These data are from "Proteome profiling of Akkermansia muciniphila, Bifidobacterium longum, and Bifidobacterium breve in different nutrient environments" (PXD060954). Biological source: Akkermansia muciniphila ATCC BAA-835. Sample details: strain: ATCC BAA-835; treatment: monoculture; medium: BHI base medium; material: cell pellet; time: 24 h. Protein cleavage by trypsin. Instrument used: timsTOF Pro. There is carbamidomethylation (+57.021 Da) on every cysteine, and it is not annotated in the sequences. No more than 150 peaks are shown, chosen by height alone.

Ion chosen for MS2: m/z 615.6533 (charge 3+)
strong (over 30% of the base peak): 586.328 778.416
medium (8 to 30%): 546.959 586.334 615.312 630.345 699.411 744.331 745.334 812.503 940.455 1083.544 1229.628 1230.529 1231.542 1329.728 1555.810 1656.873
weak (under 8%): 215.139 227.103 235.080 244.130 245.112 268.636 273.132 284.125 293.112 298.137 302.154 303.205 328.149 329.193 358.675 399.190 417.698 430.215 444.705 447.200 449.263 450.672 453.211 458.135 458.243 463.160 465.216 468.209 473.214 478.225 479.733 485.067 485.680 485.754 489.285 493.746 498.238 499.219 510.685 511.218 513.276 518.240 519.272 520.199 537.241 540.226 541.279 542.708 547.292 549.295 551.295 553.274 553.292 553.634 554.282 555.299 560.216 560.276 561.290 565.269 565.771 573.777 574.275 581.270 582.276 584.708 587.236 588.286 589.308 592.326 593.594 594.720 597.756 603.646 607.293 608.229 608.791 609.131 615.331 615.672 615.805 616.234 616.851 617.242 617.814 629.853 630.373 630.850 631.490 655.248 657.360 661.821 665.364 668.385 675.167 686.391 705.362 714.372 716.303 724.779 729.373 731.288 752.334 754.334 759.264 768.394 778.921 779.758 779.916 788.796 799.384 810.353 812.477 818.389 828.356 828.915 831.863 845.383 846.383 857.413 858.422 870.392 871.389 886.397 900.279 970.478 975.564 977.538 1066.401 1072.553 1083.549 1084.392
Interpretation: TSTPEAPWYIIPADRK
Chance of being right: 99%
Modified residues: none
Elemental formula: C85H129N21O25
Calculated mass: 1843.9468 Da
Error: -4.8 ppm
Matched intensity: 41%
Backbone bonds with an ion: 9 of 15
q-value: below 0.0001
Observed mass: 1843.938 Da
Residues the ladder does not order: T1-S2, P4-E5, P7-W8, A13-K16
Peak labels: 227.103 is int(PE), 284.125 is int(PAD), 298.137 is int(PEA), 328.149 is int(TPE), 447.200 is int(PWY), 489.285 is y4, 518.240 is int(APWY), 581.270 is int(PEAPW), 586.328 is y5, 629.853 is y10^2, 665.364 is y11^2, 699.411 is y6, 744.331 is int(PEAPWY), 745.334 is int(PEAPWY) iso1, 778.416 is y13^2, 778.921 is y13^2 iso1, 812.503 is y7, 870.392 is b8, 871.389 is b8 iso1, 975.564 is y8, 1329.728 is y11, 1555.810 is y13, 1656.873 is y14